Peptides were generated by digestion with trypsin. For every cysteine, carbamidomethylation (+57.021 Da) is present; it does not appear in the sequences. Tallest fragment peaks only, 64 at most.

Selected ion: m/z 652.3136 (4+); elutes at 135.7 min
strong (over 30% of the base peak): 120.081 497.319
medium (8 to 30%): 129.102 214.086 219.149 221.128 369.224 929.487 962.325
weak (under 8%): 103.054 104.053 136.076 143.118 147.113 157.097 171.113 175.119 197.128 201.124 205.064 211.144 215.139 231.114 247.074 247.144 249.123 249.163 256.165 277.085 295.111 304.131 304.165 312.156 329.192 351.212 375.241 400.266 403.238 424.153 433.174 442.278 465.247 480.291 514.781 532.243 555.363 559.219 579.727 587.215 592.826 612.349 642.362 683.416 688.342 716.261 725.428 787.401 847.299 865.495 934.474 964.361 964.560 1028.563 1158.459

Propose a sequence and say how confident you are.
* FM[+15.9949]EYEMDLTFVGVVGM[+15.9949]LDPPRK 0.99

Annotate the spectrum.
ion	m/z
immonium M	104.05
immonium F	120.08
y1-H2O+	129.10
immonium Y	136.08
y1+	147.11
internal VG	157.10
internal LT-H2O	197.13
internal GM[+15.9949]	205.06
internal LT	215.14
internal FV-CO	219.15
internal TF-CO	221.13
b2-CH4SO+	231.11
internal MD	247.07
internal FV	247.14
internal TF	249.12
y4++	249.16
internal VGV	256.17
internal M[+15.9949]E	277.09
b2+	295.11
internal VGM[+15.9949]	304.13
internal FVG	304.17
internal PPR	351.21
y3+	400.27
b3+	424.15
internal GM[+15.9949]LD	433.17
y8++	465.25
y4-NH3+	480.29
y4+	497.32
y9++	514.78
a4+	559.22
b4+	587.22
y11++	592.83
y5+	612.35
y12++	642.36
b5+	716.26
y6+	725.43
b6+	847.30
y8+	929.49
b7+	962.33
y9-CH4SO+	964.56
y9+	1028.56

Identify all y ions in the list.
y1, y3, y4, y5, y6, y8, y9, y11 and y12.

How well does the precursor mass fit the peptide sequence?
The error is -0.5 ppm, given a calculated m/z of 652.3139.